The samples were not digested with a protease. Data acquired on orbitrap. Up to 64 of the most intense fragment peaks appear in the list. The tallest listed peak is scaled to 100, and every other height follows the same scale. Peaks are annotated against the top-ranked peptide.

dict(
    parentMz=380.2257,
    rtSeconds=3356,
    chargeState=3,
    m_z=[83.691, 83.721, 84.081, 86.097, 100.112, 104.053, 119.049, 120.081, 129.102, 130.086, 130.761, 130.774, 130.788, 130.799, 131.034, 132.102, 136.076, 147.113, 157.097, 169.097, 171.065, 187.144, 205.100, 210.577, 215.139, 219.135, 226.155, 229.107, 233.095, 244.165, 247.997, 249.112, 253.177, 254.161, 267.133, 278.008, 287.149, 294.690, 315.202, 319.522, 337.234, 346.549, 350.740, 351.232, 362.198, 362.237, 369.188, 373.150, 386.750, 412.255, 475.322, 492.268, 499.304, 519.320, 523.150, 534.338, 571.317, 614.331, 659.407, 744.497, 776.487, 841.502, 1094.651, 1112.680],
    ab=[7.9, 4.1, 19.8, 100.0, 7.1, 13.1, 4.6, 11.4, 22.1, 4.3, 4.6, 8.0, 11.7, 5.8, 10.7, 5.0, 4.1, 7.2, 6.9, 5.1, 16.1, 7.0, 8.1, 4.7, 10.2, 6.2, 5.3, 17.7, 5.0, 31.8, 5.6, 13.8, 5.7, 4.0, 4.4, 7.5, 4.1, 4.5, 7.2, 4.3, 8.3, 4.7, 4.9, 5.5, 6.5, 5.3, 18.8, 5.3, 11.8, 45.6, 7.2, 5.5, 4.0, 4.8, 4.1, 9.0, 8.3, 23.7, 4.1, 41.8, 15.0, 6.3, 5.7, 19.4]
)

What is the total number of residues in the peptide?
Residues: 10.

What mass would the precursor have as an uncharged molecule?
1137.655 Da, which is the difference m/z − 1.00728 multiplied by 3.

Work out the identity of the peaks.
imm(L/I) at 86.097; y4 at 412.255; y2 at 244.165; b5 at 614.331; y1-H2O at 129.102; imm(K-NH3) at 84.081; y1 at 147.113; y3 at 315.202; y2-H2O at 226.155; WAD internal at 373.150; y1-NH3 at 130.086; b4 at 499.304

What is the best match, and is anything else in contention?
KIWADIPAPK
Probability correct: 99%
Other candidates: -

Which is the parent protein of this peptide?
Alpha-aminoadipic semialdehyde dehydrogenase (ALDH7A1, P49419), residues 100 to 109.

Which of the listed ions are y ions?
y1, y2, y3 and y4.

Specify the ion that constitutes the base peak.
mz=86.097; ion=imm(L/I); description=the immonium ion of leucine or isoleucine

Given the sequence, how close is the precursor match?
Error in ppm: +0.6 (calculated m/z 380.2255).